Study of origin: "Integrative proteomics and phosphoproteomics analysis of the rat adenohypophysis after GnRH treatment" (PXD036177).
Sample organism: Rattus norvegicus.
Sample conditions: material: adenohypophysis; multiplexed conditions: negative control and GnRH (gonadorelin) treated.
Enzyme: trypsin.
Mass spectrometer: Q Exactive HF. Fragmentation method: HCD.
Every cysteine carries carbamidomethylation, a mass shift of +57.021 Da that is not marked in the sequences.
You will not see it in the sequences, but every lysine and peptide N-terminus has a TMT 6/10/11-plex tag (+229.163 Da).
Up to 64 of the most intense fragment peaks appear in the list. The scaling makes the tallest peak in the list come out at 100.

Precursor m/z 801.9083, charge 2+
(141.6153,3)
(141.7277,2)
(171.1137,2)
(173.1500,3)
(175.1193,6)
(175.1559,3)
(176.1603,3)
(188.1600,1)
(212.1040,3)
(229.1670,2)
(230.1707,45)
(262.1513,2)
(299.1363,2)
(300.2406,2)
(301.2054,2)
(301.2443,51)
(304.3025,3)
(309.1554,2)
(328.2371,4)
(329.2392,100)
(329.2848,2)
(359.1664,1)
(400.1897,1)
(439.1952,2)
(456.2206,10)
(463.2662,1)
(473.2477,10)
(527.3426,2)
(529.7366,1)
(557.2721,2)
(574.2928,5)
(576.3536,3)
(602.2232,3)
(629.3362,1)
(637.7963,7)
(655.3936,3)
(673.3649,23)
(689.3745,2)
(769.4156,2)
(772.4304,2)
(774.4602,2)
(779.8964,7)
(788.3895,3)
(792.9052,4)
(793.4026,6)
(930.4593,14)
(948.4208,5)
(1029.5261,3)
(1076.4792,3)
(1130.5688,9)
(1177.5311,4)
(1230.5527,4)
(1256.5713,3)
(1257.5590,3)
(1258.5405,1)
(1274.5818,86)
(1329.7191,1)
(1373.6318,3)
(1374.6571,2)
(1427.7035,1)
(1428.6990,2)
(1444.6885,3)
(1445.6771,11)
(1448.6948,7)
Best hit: VPTQCDVTPNSR - 99%
Modified residues: only the fixed ones
Formula: C63[13C]4H112N19[15N]O23S
Calculated mass: 1601.8034 Da
Bond coverage: 10 of 11
Source protein: Lysosomal alpha-glucosidase (Gaa, Q6P7A9)
Protein's organism: Rattus norvegicus
Measured neutral mass: 1601.802 Da
Termini: one end was not made by the enzyme
Order not shown by the fragments: P9-N10
Peak annotations:
y1: 175.1193
int(PN): 212.1040
cleaved tag: 230.1707
y2: 262.1513
int(PNS): 299.1363
a1: 301.2443
b1: 329.2392
y3-NH3: 359.1664
y4-NH3: 456.2206
y4: 473.2477
b3: 527.3426
y9-H2O 2+: 529.7366
y5-NH3: 557.2721
y5: 574.2928
int(PTQCD): 602.2232
y11 2+: 637.7963
b4: 655.3936
y6: 673.3649
y7: 788.3895
precursor-H2O 2+: 792.9052
precursor-NH3 2+: 793.4026
b6: 930.4593
y8: 948.4208
b7: 1029.5261
y9: 1076.4792
b8: 1130.5688
y10: 1177.5311
y11-H2O: 1256.5713
y11-NH3: 1257.5590
y11: 1274.5818
b11: 1428.6990